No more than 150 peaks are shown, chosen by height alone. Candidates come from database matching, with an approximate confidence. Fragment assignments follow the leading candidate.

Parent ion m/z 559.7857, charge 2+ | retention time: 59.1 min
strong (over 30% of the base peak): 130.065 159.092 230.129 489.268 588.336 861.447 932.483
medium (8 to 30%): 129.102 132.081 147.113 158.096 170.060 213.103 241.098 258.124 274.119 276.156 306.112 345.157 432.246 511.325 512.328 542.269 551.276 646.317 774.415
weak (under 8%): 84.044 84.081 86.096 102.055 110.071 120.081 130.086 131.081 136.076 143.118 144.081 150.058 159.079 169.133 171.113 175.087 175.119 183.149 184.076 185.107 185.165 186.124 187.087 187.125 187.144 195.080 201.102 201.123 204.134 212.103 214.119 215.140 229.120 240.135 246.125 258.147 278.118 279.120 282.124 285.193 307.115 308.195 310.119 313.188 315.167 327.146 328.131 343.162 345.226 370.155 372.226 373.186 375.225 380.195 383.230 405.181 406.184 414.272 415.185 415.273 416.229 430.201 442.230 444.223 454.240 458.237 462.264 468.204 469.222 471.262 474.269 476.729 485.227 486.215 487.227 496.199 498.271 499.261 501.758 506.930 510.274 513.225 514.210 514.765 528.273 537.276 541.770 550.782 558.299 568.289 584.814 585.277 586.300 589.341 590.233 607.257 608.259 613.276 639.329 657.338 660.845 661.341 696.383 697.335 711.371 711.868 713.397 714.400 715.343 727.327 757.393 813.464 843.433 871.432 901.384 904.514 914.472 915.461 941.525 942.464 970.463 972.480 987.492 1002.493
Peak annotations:
147.113	y1
276.156	y2
375.225	y3
432.246	y4
489.268	y5
588.336	y6
774.415	y7
861.447	y8
932.483	y9
258.124	b2
345.157	b3
129.102	y1-H2O
130.086	y1-NH3
258.147	y2-H2O
757.393	y7-NH3
843.433	y8-H2O
914.472	y9-H2O
915.461	y9-NH3
458.237	y9-NH3 2+
327.146	b3-H2O
513.225	b4-H2O
230.129	a2
550.782	precursor-H2O 2+
551.276	precursor-NH3 2+
131.081	int. AS-CO
159.079	int. AS
201.123	int. VE-CO
214.119	int. VGG
229.120	int. VE
246.125	int. SW-CO
274.119	int. SW
313.188	int. VGGV
343.162	int. GGVE
373.186	int. SWV
444.223	int. ASWV
84.044	imm. E-H2O
84.081	imm. K-NH3
102.055	imm. E
159.092	imm. W
589.341	y6 isotope
Putative IDs:
1) WASWVGGVEK [0.99]
Modified residues: none
Error: +1.1 ppm
Matched intensity: 56%
Cleavages seen: 9 of 9
Source protein: Iron-sulfur cluster biosynthesis family protein (KIW84_035019, A0A9D4Y1R8)
Observed mass: 1117.557 Da

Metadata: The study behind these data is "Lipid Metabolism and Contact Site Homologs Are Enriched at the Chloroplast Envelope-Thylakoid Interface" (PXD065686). Sampled organism(s): Lathyrus oleraceus. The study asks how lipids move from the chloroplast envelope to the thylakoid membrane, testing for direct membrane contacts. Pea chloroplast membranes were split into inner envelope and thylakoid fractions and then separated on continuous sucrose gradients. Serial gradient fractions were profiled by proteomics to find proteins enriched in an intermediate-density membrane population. Conditions of this sample: material: chloroplast membrane fraction; extract: sucrose gradient membrane fraction, in-gel tryptic digest. Digested with trypsin. The instrument was Orbitrap Eclipse.